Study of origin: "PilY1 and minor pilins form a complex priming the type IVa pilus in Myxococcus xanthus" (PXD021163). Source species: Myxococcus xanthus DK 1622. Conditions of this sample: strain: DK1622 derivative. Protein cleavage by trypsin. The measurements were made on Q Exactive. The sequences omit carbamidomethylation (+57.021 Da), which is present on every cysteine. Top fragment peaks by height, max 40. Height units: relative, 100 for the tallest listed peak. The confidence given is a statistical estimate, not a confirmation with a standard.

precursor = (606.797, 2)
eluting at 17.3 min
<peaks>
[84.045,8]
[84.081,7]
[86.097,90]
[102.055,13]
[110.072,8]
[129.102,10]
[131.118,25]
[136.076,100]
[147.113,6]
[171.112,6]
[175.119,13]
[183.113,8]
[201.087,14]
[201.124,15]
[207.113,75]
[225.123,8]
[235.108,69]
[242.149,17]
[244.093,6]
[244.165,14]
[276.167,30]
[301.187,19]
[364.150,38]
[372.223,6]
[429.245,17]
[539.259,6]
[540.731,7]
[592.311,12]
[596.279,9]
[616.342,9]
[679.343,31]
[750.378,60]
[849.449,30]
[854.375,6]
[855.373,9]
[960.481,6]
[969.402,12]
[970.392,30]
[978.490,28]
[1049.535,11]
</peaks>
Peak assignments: 147.113 -> y1 +K; 244.165 -> y2 +P; 301.187 -> y3 +G; 372.223 -> y4 +A; 429.245 -> y5 +G; 592.311 -> y6 +Y; 679.343 -> y7 +S; 750.378 -> y8 +A; 849.449 -> y9 +V; 978.490 -> y10 +E; 1049.535 -> y11 +A; 235.108 -> b2 +YA; 364.150 -> b3 +E; 129.102 -> y1-H2O; 960.481 -> y10-H2O; 207.113 -> a2; 171.112 -> internal-VA; 201.087 -> internal-AE; 84.045 -> imm. E-H2O; 84.081 -> imm. K-NH3; 102.055 -> imm. E; 136.076 -> imm. Y
Proposed sequence: YAEVASYGAGPK (99%)
PTMs: none | Chemical formula: C55H81N13O18 | Calculated monoisotopic mass: 1211.5823 Da | Cleavages seen: 11 of 11 | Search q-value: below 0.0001 | Precursor neutral mass: 1211.579 Da